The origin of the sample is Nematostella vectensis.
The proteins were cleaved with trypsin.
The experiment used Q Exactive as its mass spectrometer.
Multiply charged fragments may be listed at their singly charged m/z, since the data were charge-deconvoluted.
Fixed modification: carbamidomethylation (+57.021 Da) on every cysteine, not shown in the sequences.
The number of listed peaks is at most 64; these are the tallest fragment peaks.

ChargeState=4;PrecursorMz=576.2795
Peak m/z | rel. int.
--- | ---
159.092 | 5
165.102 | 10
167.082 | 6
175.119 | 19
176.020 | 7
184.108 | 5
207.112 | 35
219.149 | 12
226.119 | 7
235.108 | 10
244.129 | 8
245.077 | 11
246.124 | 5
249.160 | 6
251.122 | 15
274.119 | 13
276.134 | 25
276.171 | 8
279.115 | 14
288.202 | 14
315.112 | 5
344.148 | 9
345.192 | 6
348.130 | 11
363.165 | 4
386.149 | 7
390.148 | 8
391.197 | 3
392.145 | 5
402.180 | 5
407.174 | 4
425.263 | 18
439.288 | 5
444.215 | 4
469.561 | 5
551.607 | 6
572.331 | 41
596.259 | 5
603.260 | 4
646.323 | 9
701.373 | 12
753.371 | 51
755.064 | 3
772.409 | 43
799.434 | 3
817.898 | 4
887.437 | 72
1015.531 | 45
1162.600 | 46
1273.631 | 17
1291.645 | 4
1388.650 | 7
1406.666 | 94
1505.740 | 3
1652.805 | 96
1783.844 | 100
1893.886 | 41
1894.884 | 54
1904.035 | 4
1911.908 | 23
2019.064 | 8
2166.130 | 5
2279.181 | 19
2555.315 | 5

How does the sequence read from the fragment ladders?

The uncharged mass of the precursor at m/z 576.2795 (4+) is 2301.089 Da.

y-ion ladder, read starting at the C-terminus, from H2O plus a proton (19.018):
y1 175.119: +156.101 = R
y2 288.202: +113.083 = L/I
y3 425.263: +137.061 = H
y4 572.331: +147.068 = F
y5 701.373: +129.042 = E
y6 772.409: +71.036 = A
y7 887.437: +115.028 = D
y8 1015.531: +128.094 = K
y9 1162.600: +147.069 = F
y10 1291.645: +129.045 = E
y11 1406.666: +115.021 = D
y12 1505.740: +99.074 = V
y13 1652.805: +147.065 = F
y14 1783.844: +131.039 = M
y15 1911.908: +128.064 = Q
Final y -> MH+: 390.19 = a gap of unknown composition

b series, N-terminal residue first, counted from a proton (1.007):
b? 244.129: +243.122 = a mass that would fit D + K, or R + S
b? 391.197: +147.068 = F

Reading, N- to C-terminus: [gap 243.122]FQMFVDEFKDAEFHLR (unresolved stretches are given as masses). Mass does not tell L from I, so L stands for either.

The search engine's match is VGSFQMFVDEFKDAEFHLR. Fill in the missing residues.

- VGS: calculated 243.122, observed 243.122
Peptide mass: 2301.089 Da (calculated).

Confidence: 99%
Identified fragments:
* 175.119 = y1
* 288.202 = y2
* 425.263 = y3
* 572.331 = y4
* 701.373 = y5
* 772.409 = y6
* 887.437 = y7
* 1015.531 = y8
* 1162.600 = y9
* 1291.645 = y10
* 646.323 = y10(2+)
* 1406.666 = y11
* 469.561 = y11(3+)
* 1505.740 = y12
* 753.371 = y12(2+)
* 1652.805 = y13
* 551.607 = y13(3+)
* 1783.844 = y14
* 1911.908 = y15
* 244.129 = b3
* 391.197 = b4
* 1273.631 = y10-H2O
* 1388.650 = y11-H2O
* 817.898 = y13-H2O(2+)
* 1893.886 = y15-H2O
* 1894.884 = y15-NH3
* 226.119 = b3-H2O
* 207.112 = int(SF-CO)
* 235.108 = int(SF)
* 245.077 = int(DE)
* 251.122 = int(MF-CO)
* 276.134 = int(FQ)
* 276.171 = int(FK)
* 279.115 = int(MF)
* 344.148 = int(VDE)
* 363.165 = int(SFQ)
* 392.145 = int(DEF)
* 407.174 = int(FQM)